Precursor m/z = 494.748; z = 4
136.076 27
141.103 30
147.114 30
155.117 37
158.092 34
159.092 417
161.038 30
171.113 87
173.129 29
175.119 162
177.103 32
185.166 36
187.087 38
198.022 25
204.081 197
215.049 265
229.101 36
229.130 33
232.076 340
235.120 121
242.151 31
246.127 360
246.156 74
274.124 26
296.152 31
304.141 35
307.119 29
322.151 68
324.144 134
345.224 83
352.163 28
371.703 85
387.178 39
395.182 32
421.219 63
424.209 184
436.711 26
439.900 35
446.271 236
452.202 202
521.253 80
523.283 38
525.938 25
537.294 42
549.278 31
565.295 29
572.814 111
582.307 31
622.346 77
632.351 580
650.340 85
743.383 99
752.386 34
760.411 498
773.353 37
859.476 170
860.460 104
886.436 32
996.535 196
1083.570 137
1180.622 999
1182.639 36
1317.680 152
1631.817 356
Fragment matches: 175.119 is y1 +R, 246.156 is y2 +A, 345.224 is y3 +V, 446.271 is y4 +T, 632.351 is y5 +W, 760.411 is y6 +Q, 859.476 is y7 +V, 996.535 is y8 +H, 1083.570 is y9 +S, 1180.622 is y10 +P, 1317.680 is y11 +H, 439.900 is y11 3+, 752.386 is y12 2+ +W, 1631.817 is y14 +GA, 582.307 is y15 3+ +I, 232.076 is b2 +AC(+57.02), 158.092 is y1-NH3, 229.130 is y2-NH3, 743.383 is y6-NH3, 371.703 is y6-H2O 2+, 650.340 is y11-H2O 2+, 204.081 is a2, 171.113 is internal IG, 235.120 is internal HP, 242.151 is internal IGA, 246.127 is internal C(+57.02)I-CO, 274.124 is internal C(+57.02)I, 296.152 is internal WH-CO, 304.141 is internal HPS-H2O, 322.151 is internal HPS, 324.144 is internal WH, 395.182 is internal AWH, 421.219 is internal PSHV, 452.202 is internal GAWH, 549.278 is internal PSHVQ, 159.092 is imm(W)
Assignment: AC(+57.02)IGAWHPSHVQWTVAR
Probability: 99%
Formula: C89H130N28O22S
Theoretical neutral mass: 1974.9635 Da
Backbone bonds with an ion: 14 of 16
Protein: Large ribosomal subunit protein uL3 (BJF96_g443, A0A2J8CI74)
Location: 251-267
Neutral mass: 1974.963 Da
Residues the ladder does not order: A1-C2, G4-A5

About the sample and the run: Taxon: Verticillium dahliae JR2. Mycelia grown 2 days in simulated xylem medium in light; GFP-trap pull-down; chloroform-methanol extraction; trypsin digestion with RapiGest; StageTip cleanup; LC-MS/MS on Q Exactive HF (HCD); MaxQuant/Perseus label-free analysis. enzyme=trypsin. Measured on Q Exactive HF. The software merged each recognised isotope cluster into one peak at charge 1.